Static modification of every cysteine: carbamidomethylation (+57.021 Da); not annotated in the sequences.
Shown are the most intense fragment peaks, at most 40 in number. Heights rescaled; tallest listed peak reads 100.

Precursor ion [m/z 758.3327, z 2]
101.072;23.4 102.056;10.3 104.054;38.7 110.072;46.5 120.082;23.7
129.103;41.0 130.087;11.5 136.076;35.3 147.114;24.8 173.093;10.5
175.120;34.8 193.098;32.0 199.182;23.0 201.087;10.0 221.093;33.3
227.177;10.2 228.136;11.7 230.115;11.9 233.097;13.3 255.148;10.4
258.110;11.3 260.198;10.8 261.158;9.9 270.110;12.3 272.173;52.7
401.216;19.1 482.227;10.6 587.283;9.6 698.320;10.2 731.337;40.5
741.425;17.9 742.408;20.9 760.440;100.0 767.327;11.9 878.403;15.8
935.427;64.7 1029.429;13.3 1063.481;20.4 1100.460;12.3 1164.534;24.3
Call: GYMTQGFGSADEPR
Estimated confidence: 99%
Next best: n/a
Mods: none
Calculated mass: 1514.6460 Da
Measured neutral mass: 1514.651 Da
Peak annotations: Imm-Q (101.072); Imm-E (102.056); Imm-M (104.054); Imm-F (120.082); Imm-Y (136.076); y1 (175.120); a2 (193.098); b2 (221.093); internal TQ (230.115); internal MT (233.097); y2-NH3 (255.148); y2 (272.173); y3 (401.216); y5 (587.283); y7 (731.337); b7-H2O (767.327); y8 (878.403); y9 (935.427); y10 (1063.481); y11 (1164.534)

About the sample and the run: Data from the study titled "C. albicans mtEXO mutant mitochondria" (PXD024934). Sample from Candida albicans. The digest was prepared with trypsin. Spectra were recorded on LTQ Orbitrap Elite using HCD fragmentation.